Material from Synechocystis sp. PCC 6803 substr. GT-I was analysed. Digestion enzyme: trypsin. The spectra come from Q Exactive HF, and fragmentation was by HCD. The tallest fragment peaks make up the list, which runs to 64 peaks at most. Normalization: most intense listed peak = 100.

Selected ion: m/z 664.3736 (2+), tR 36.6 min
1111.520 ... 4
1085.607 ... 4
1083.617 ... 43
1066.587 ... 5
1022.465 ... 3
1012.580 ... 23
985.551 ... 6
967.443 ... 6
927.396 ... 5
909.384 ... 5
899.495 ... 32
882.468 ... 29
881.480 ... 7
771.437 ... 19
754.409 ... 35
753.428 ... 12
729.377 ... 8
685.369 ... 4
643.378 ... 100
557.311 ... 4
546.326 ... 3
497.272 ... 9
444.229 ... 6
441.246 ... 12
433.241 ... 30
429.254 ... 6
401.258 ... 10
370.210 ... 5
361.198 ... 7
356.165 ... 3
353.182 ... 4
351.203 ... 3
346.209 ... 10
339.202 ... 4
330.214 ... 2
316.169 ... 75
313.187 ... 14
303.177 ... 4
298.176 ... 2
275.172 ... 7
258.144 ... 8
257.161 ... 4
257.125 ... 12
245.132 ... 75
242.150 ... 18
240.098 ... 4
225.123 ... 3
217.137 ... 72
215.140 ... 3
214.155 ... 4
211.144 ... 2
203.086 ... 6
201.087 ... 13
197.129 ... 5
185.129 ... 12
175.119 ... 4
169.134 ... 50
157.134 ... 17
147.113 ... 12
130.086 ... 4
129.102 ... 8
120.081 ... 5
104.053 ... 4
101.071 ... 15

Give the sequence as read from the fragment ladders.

For precursor m/z 664.3736 and charge 2+: neutral mass 1326.733 Da.

The y series goes from the C-terminus, and its starting value is water plus a proton (19.018):
y1 147.113: +128.095 = K
y2 275.172: +128.059 = Q
y3 346.209: +71.037 = A
y4 433.241: +87.032 = S
y5 546.326: +113.085 = L/I
y6 643.378: +97.052 = P
y7 771.437: +128.059 = Q
y8 899.495: +128.058 = Q
y9 1012.580: +113.085 = L/I
y10 1083.617: +71.037 = A
Delta (MH+ - last y): 244.12 = a gap that fits F + P, or L/I + M (order open)

b ions read from the N-terminal end; the starting point is a proton (1.007):
b2 245.132: +244.125 = a gap that fits F + P, or L/I + M (order open)
b3 316.169: +71.037 = A
b4 429.254: +113.085 = L/I
b5 557.311: +128.057 = Q
b6 685.369: +128.058 = Q

These steps get as far as [gap 244.125]ALQQPLSAQK, leaving the gaps open. Leu and Ile weigh the same, so both are written L.

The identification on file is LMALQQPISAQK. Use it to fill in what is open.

LM weighs 244.125, for the gap of 244.125.
The whole peptide comes to 1326.733 Da, against 1326.733 measured.

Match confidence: almost certain, 99%
Fragment ions:
643.378: y6
316.169: b3
245.132: b2
217.137: a2
1083.617: y10
754.409: y7-NH3
899.495: y8
433.241: y4
882.468: y8-NH3
1012.580: y9
771.437: y7
242.150: internal-LQ
157.134: internal-AL-CO
101.071: imm(Q)
313.187: y6-H2O^2+
147.113: y1
753.428: y7-H2O
185.129: internal-AL
257.125: internal-QQ
441.246: y8-H2O^2+
346.209: y3
401.258: a4
497.272: internal-PISAQ
258.144: y2-NH3
129.102: y1-H2O
275.172: y2
881.480: y8-H2O
444.229: internal-MALQ
429.254: b4
203.086: internal-MA
1066.587: y10-NH3
370.210: internal-LQQ
130.086: y1-NH3
257.161: y2-H2O
339.202: internal-QPI
557.311: b5
104.053: imm(M)
685.369: b6
214.155: internal-LQ-CO
546.326: y5
298.176: internal-PIS
211.144: internal-PI